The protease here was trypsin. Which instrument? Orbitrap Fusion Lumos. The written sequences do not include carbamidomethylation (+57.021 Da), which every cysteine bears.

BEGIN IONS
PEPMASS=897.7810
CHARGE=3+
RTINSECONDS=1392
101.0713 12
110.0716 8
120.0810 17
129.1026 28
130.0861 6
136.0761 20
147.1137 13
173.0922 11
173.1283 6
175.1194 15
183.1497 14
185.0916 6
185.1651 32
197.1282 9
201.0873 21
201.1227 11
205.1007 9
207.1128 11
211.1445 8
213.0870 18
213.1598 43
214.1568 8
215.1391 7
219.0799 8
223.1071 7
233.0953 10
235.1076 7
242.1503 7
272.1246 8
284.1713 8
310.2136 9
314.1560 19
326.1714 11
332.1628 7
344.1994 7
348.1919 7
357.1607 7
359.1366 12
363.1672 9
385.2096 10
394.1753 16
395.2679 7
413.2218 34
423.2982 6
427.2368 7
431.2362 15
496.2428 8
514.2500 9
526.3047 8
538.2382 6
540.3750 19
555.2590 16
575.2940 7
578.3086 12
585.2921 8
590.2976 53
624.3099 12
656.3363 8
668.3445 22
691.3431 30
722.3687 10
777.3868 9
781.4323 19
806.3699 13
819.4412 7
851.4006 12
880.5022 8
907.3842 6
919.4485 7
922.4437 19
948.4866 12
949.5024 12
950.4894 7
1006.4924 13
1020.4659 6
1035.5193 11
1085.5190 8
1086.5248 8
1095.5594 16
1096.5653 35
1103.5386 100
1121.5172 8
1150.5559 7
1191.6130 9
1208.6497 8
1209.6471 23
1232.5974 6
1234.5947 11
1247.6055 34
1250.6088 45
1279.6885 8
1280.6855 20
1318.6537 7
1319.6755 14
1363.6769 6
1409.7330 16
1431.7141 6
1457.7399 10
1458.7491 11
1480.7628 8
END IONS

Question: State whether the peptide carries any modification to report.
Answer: The answer is no.

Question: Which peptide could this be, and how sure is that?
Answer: AKDDYGQEITLPLPDIAEFSGFHK
Confidence in the match: confident, 99%

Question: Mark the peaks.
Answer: immonium Q at 101.0713, immonium H at 110.0716, immonium F at 120.0810, y1-H2O+ at 129.1026, y1-NH3+ at 130.0861, immonium Y at 136.0761, y1+ at 147.1137, y2+ at 284.1713, y3+ at 431.2362, y5+ at 575.2940, y11++ at 624.3099, y6+ at 722.3687, y7+ at 851.4006, b8+ at 907.3842, y8+ at 922.4437, y17-H2O++ at 948.4866, b9+ at 1020.4659, y9+ at 1035.5193, b10+ at 1121.5172, y10+ at 1150.5559, b11+ at 1234.5947, y11+ at 1247.6055, y13+ at 1457.7399, y13+ 13C at 1458.7491